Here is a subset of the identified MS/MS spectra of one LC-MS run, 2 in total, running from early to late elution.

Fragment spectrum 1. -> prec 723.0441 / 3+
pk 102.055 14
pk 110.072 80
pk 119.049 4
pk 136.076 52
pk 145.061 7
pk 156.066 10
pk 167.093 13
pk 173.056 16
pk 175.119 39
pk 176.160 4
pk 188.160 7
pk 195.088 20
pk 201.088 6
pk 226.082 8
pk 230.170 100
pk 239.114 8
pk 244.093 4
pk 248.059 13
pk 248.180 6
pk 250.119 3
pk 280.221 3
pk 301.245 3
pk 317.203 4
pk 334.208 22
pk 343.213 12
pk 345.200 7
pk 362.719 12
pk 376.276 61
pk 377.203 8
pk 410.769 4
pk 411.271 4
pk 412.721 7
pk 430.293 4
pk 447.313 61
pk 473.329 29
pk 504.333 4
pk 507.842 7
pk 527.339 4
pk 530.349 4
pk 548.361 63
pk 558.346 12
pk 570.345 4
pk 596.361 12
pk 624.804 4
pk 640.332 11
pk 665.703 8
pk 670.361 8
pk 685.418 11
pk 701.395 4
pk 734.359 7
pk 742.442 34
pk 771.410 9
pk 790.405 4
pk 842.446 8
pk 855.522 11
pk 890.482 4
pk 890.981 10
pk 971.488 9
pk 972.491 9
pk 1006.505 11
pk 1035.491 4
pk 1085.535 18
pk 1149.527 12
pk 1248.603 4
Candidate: [TMT6plex]-M[Oxidation]K[Succinyl]ETAENYLGHTAK[TMT6plex], fairly high, 90%
Elemental formula: C88[13C]8H153N21[15N]2O31S
Precursor mass error: +3.3 ppm
Bond coverage: 10 of 13
From protein: Stress-70 protein, mitochondrial (Hspa9, P38647)
Residues: 174-187
Taxon: Mus musculus
Precursor neutral mass: 2166.110 Da
Interpreted peaks:
y1: 376.276
y2: 447.313
y3: 548.361
y4: 685.418
y4++: 343.213
y5: 742.442
y6: 855.522
b1: 377.203
b3: 734.359
b6: 1035.491
b7: 1149.527
y3-H2O: 530.349
y4-H2O++: 334.208
y5-H2O++: 362.719
b3-CH4SO: 670.361
b4-CH4SO: 771.410
b5-CH4SO: 842.446
b6-CH4SO: 971.488
b7-CH4SO: 1085.535
int GH-CO: 167.093
int GH: 195.088
int AE: 201.088
int EN-H2O: 226.082
int HT: 239.114
int EN: 244.093
Imm-E: 102.055
Imm-H: 110.072
Imm-Y: 136.076
cleaved tag: 230.170
b6-CH4SO M+1: 972.491

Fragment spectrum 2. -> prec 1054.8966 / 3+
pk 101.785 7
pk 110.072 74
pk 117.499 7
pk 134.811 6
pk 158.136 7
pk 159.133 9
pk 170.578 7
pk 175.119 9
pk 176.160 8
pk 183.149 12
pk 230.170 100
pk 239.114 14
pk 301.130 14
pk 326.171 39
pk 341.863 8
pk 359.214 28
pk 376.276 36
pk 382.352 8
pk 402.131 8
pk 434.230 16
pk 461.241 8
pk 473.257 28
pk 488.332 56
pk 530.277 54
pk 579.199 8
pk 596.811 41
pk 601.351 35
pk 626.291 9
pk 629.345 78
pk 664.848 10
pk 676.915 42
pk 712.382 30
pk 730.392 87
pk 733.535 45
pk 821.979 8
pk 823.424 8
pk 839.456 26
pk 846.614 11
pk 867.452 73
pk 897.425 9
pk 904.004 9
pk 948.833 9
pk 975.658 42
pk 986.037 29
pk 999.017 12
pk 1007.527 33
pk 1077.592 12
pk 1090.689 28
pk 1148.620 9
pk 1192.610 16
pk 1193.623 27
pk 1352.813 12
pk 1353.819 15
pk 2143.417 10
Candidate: [TMT6plex]-ENGVTHPIDYHTTDYVDEIK[TMT6plex]K[TMT6plex] picked at isotope +1, high, 99%
Elemental formula: C133[13C]12H224N31[15N]3O44
Bond coverage: 15 of 20
From protein: Synaptic vesicle membrane protein VAT-1 homolog (Vat1, Q62465)
Residues: 244-264
Taxon: Mus musculus
Precursor neutral mass: 3161.668 Da (M+1 peak)
Interpreted peaks:
y1: 376.276
y2: 733.535
y3: 846.614
y4: 975.658
y4++: 488.332
y5: 1090.689
y7: 1352.813
y7++: 676.915
y11++: 904.004
b1: 359.214
b2: 473.257
b3: 530.277
b4: 629.345
b5: 730.392
b6: 867.452
b6++: 434.230
b8: 1077.592
b9: 1192.610
b9++: 596.811
b5-H2O: 712.382
a4: 601.351
a6: 839.456
int TH: 239.114
int YH: 301.130
int PID: 326.171
int PIDYH: 626.291
Imm-H: 110.072
cleaved tag: 230.170
b9 M+1: 1193.623
y7 M+1: 1353.819

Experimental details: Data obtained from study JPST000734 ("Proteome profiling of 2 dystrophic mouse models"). The biological material was derived from Mus musculus. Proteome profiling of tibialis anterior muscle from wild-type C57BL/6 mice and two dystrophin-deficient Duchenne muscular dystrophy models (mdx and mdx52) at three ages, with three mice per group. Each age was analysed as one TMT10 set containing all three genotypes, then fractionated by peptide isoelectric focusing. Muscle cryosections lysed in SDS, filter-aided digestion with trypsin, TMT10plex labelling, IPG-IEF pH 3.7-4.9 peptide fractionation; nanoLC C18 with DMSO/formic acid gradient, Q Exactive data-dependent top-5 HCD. Sample conditions: strain: C57BL/6 background; material: tibialis anterior muscle; health: mixed: healthy and Duchenne muscular dystrophy models; time: 16 weeks of age; multiplexed genotypes: wild type, mdx, mdx52 (3 mice each); fraction: IEF fraction 69. The proteins were cleaved with trypsin. The measurements used Q Exactive as the mass spectrometer and HCD for fragmentation.